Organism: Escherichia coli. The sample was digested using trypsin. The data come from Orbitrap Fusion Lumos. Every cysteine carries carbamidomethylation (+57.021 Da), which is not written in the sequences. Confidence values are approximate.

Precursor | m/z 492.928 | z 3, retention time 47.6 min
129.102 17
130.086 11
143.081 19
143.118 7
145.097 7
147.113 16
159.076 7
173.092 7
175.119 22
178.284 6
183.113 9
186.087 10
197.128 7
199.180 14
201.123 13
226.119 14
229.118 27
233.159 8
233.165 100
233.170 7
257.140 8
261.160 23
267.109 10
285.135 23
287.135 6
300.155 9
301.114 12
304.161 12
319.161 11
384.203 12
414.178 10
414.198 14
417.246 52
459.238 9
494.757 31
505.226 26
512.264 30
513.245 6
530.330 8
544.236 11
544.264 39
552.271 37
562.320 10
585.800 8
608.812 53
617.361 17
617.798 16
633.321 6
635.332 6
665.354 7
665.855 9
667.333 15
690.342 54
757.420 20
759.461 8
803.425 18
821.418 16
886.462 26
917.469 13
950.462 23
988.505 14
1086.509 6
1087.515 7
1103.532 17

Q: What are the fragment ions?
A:
mz,ion
129.10,y1-H2O
130.09,y1-NH3
147.11,y1
186.09,internal-AN
201.12,internal-LD-CO
229.12,internal-LD
233.17,a2
261.16,b2
300.16,internal-LDA
301.11,internal-DAN
319.16,y3
414.20,internal-LDAN
459.24,y9²⁺
494.76,y10²⁺
505.23,y5
552.27,y11²⁺
608.81,y12²⁺
633.32,y6
665.35,y13²⁺
665.86,y13²⁺ iso1
690.34,y7
803.43,y8
917.47,y9
988.51,y10
1086.51,y11-NH3
1087.52,y11-NH3 iso1
1103.53,y11

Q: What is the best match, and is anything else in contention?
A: {"FLLDANLGKGEGDK": "high, 99%"}

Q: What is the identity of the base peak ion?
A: The peak at m/z 233.165 comes from a2, that is, the first 2 residues (FL), charge 1+, minus CO.